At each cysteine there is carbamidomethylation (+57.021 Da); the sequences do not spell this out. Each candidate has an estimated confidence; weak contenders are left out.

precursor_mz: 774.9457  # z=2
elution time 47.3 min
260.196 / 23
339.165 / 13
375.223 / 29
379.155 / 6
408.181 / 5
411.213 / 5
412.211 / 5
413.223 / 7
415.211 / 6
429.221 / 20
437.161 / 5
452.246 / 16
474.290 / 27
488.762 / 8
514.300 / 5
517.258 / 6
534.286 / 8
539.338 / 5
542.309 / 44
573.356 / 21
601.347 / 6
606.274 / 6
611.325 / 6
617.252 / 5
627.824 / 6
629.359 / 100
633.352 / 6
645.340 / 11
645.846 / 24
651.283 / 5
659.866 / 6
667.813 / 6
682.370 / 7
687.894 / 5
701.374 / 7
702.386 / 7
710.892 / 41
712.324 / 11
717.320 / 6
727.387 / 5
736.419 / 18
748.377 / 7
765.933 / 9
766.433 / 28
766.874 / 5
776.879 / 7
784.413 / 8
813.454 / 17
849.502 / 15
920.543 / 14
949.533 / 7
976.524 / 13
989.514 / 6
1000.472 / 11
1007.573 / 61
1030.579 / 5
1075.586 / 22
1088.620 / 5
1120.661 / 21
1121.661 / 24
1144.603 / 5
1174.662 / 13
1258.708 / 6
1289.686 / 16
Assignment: KYHISALYVVDLK
How sure: high, 99%
Calculated mass: 1547.8712 Da
Annotation:
* 629.36 = y11(2+)
* 1007.57 = y9
* 542.31 = b4
* 710.89 = y12(2+)
* 375.22 = y3
* 766.43 = prec-NH3(2+)
* 474.29 = y4
* 1121.66 = y10+i
* 260.20 = y2
* 1075.59 = b9
* 573.36 = y5
* 1120.66 = y10
* 429.22 = b3
* 736.42 = y6
* 813.45 = b7
* 1289.69 = b11
* 849.50 = y7
* 920.54 = y8
* 976.52 = b8
* 1174.66 = b10
* 645.34 = b11(2+)
* 765.93 = prec-H2O(2+)
* 488.76 = b8(2+)
* 702.39 = y12-NH3(2+)
* 682.37 = b6-H2O
* 611.33 = b5-H2O
* 411.21 = b3-H2O

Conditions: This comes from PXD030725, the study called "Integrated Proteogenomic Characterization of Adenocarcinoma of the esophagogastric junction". The analysed material came from Homo sapiens. Protease: trypsin. MS instrument: autoflex.